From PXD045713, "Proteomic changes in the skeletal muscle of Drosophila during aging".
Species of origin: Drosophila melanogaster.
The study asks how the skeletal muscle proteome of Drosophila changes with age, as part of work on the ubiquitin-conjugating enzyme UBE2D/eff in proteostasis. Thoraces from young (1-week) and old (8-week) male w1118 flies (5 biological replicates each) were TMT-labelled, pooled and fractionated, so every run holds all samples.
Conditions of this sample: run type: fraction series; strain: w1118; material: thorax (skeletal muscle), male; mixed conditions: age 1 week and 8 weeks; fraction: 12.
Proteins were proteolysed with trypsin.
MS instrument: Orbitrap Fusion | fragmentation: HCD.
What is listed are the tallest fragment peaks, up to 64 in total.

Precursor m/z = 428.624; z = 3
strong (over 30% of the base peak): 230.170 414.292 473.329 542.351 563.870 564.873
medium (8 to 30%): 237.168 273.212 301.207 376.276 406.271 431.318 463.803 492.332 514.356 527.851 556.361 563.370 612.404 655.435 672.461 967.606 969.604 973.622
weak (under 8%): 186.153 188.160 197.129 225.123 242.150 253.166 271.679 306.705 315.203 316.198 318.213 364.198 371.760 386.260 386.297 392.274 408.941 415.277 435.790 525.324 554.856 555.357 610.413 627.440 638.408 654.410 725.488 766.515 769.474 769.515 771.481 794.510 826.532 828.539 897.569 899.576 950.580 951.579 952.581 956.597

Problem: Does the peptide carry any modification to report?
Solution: Yes. Mods: a TMT 6/10/11-plex tag on the N-terminus and a TMT 6/10/11-plex tag on K7.

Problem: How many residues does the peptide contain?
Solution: It has 7 residues.

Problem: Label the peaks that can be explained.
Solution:
y1 +K[+229.1629] 376.276
y2 +P 473.329
y2++ 237.168
y4++ +LR 371.760
y5++ +Q 435.790
y6++ +L 492.332
b1 +[+229.1629]-A 301.207
b2 +L 414.292
b3 +Q 542.351
b4 +L 655.435
b5++ +R 406.271
y3-NH3 612.404
y3-NH3++ 306.705
y4-NH3 725.488
b3-NH3 525.324
b4-NH3 638.408
b5-NH3 794.510
a1 273.212
a2 386.297
a3 514.356
a4 627.440
internal LQ 242.150
whole tag 230.170

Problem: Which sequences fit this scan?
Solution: [+229.1629]-ALQLRPK[+229.1629], probability 0.99

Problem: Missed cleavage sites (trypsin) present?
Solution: Missed cleavages: none.

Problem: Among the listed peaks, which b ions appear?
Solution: b1, b2, b3, b4 and b5.

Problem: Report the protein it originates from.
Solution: Fermitin 2 (Fit2, Q9VVD2), residues 261 to 267.